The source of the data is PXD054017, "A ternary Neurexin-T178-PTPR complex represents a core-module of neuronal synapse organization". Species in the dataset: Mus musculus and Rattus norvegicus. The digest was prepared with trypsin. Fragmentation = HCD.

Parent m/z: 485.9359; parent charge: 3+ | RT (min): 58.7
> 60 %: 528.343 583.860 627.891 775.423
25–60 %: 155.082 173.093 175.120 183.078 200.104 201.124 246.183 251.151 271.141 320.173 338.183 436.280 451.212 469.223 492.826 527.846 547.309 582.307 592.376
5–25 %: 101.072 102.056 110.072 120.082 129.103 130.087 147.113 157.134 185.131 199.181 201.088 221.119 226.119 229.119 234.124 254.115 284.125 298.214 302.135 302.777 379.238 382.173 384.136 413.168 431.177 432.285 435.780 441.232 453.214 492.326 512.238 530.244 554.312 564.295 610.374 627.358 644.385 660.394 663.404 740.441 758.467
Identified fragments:
147.113: y1
246.183: y2
432.285: y4
547.309: y5
660.394: y6
775.423: y7
251.151: b2
338.183: b3
469.223: b4
582.307: b5
129.103: y1-H2O
130.087: y1-NH3
320.173: b3-H2O
451.212: b4-H2O
564.295: b5-H2O
441.232: a4
554.312: a5
284.125: int. DSV-H2O
302.135: int. DSV
431.177: int. DLDS
110.072: immonium H
Best candidate: LHSMIVDLDSVVK - almost certain, 99%
Modified residues: none
Elemental formula: C64H110N16O20S
Calculated monoisotopic mass: 1454.7803 Da
Mass error: +3.8 ppm
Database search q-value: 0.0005
From protein: MICOS complex subunit Mic60 (Immt, Q3KR86)
Position in protein: 283-295
Precursor neutral mass: 1454.786 Da